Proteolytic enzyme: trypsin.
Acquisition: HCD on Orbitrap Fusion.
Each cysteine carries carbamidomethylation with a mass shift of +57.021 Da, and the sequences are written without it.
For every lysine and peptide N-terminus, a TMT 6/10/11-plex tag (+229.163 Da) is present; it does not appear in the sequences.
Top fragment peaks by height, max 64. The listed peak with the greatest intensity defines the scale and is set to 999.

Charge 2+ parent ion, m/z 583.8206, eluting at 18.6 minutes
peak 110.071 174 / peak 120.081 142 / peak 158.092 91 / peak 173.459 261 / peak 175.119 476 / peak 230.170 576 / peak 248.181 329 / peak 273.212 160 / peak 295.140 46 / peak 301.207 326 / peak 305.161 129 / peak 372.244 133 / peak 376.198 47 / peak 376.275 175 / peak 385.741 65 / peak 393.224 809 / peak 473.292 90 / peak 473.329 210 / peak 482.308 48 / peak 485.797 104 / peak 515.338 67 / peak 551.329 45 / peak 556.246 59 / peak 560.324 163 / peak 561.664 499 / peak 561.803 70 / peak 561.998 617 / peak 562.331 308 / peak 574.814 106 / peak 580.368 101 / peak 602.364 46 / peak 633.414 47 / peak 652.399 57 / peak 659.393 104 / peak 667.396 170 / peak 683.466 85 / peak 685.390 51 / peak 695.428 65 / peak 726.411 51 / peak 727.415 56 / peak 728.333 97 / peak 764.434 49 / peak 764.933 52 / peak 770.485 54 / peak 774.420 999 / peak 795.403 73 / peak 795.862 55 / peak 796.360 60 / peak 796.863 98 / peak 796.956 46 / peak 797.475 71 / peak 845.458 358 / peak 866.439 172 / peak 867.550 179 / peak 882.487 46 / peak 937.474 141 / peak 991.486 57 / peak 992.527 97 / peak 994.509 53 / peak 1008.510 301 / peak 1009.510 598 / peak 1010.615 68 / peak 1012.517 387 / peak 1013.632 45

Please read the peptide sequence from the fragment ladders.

The precursor has m/z 583.8206 and charge 2+, which gives a neutral mass of 1165.627 Da.

y ions in order from the C-terminus, measured from water plus a proton (19.018):
y1 175.119: +156.101 = R
y3 393.224: +218.105 = perhaps A + F (order unknown)
y? 795.403: +402.179 = residues left unassigned
y? 866.439: +71.036 = A
Spacing between the final y ion and MH+: 300.19 = A with the terminal +229.16

From the N-terminus, the b series, with one proton (1.007) as its origin:
b1 301.207: +300.200 = A with the terminal +229.16
b2 372.244: +71.037 = A
b3 473.292: +101.048 = T
b4 560.324: +87.032 = S
b5 659.393: +99.069 = V
b6 774.420: +115.027 = D
b7 845.458: +71.038 = A
b8 992.527: +147.069 = F
From the last b ion to the whole peptide (MH+, less water): 156.10 = R

Match: AATSVDAFR, calculated mass 1165.629 Da.

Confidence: 99%
Ion assignments:
175.119 → y1
393.224 → y3
795.403 → y7
866.439 → y8
301.207 → b1
372.244 → b2
473.292 → b3
560.324 → b4
659.393 → b5
774.420 → b6
845.458 → b7
992.527 → b8
158.092 → y1-NH3
305.161 → y2-NH3
376.198 → y3-NH3
273.212 → a1
574.814 → p-H2O++
120.081 → imm. F
230.170 → tag ion